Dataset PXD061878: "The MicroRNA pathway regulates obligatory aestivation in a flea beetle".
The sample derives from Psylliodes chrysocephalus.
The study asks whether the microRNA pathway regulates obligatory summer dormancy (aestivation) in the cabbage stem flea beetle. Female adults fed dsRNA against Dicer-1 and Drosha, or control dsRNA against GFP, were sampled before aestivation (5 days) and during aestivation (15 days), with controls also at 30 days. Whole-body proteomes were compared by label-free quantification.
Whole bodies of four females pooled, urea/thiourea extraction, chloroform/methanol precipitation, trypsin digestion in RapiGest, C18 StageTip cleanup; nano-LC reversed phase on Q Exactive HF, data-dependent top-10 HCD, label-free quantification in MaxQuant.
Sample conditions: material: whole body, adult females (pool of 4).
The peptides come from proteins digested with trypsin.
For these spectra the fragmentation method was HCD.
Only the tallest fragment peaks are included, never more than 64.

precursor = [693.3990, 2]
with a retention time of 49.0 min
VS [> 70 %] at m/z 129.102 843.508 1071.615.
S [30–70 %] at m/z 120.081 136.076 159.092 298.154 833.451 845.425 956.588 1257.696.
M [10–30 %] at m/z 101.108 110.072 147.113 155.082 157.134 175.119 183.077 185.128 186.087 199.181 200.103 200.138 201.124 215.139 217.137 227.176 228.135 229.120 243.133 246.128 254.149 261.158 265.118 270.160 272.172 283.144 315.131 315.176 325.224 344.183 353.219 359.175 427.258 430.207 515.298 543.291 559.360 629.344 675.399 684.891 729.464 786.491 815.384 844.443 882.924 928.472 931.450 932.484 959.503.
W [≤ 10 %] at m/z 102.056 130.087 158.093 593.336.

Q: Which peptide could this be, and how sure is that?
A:
* KWDLGGGITLVAR (99%)

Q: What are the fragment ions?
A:
* 101.108 = a1
* 158.093 = y1-NH3
* 159.092 = imm W
* 175.119 = y1
* 228.135 = LGG internal
* 298.154 = b2-NH3
* 315.176 = b2
* 430.207 = b3
* 515.298 = a4
* 543.291 = b4
* 559.360 = y5
* 629.344 = y12++
* 684.891 = prec-NH3++
* 729.464 = y7
* 786.491 = y8
* 843.508 = y9
* 928.472 = b9
* 956.588 = y10
* 1071.615 = y11
* 1257.696 = y12

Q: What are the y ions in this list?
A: y1, y5, y7, y8, y9, y10, y11 and y12.

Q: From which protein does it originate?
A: Eukaryotic translation initiation factor 3 subunit D (PSYICH_LOCUS6663, A0A9P0CMT1), residues 365 to 377.

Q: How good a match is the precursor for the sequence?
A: Expected m/z 693.3986; deviation +0.6 ppm.

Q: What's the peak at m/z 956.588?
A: That's y10 at m/z 956.588, in other words the last 10 residues (LGGGITLVAR), charge 1+.